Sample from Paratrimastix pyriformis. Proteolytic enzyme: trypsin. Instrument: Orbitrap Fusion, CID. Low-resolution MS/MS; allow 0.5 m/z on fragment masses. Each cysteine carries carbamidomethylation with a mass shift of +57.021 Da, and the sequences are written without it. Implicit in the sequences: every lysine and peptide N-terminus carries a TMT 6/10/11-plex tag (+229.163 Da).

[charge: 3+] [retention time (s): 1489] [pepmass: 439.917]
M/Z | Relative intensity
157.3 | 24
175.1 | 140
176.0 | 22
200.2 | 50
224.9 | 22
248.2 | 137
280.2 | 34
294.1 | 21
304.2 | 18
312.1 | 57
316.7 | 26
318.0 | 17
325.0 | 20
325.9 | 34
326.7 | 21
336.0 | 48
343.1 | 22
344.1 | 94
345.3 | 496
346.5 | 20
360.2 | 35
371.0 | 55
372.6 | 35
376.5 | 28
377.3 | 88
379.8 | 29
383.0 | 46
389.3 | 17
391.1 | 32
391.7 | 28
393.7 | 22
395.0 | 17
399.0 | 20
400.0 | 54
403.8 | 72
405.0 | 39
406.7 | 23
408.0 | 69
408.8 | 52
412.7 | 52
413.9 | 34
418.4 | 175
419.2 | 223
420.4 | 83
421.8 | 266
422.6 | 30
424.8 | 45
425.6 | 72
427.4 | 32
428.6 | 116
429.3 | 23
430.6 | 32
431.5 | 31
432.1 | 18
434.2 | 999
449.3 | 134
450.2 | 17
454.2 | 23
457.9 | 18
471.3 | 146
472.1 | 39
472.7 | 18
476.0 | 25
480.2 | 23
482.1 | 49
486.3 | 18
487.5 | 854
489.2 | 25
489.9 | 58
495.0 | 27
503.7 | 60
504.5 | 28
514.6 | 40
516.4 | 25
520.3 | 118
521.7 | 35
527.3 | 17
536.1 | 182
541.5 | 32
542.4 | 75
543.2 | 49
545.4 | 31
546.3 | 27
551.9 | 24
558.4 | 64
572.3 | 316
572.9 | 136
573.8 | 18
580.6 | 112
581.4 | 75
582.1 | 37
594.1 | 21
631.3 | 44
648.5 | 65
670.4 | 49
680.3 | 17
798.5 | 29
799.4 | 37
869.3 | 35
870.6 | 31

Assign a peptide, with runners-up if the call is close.
LQAQQAHHR
Probability correct: 0.99

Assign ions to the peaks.
175.1 = y1, 312.1 = y2, 434.2 = prec-H2O^3+, 449.3 = y3, 450.2 = y3 isotope, 471.3 = b2, 472.1 = b2 isotope, 520.3 = y4, 542.4 = b3, 572.3 = b8^2+, 670.4 = b4, 798.5 = b5